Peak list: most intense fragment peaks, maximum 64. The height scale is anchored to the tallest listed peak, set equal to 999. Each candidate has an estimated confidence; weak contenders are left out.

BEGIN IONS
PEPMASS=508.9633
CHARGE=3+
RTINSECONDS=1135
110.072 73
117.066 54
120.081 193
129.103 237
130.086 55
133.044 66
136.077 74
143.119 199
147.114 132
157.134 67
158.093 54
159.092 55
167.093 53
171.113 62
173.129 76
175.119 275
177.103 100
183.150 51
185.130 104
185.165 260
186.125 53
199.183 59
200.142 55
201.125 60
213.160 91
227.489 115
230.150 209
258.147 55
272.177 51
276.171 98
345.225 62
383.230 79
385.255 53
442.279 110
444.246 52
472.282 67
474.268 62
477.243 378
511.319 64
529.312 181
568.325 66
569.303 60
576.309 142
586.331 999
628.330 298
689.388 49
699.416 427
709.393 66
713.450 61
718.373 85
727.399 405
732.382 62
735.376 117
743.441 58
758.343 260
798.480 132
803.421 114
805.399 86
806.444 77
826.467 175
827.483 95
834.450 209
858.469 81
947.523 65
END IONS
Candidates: {"SEKPSVVVLGSGPIR": "99%"}
Mods: none
Molecular formula: C67H117N19O21
Theoretical neutral mass: 1523.8671 Da
Precursor mass error: +0.6 ppm
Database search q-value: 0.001
Fragment matches:
mz,ion
586.331,y6
699.416,y7
727.399,b7
628.330,b6
175.119,y1
529.312,y5
826.467,b8
798.480,y8
442.279,y4
383.230,internal PSVV
709.393,b7-H2O
568.325,y6-H2O
569.303,y6-NH3
258.147,internal LGS
158.093,y1-NH3
385.255,y3

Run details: The sample was digested using trypsin. Fragmentation by HCD; spectra measured on Q Exactive HF.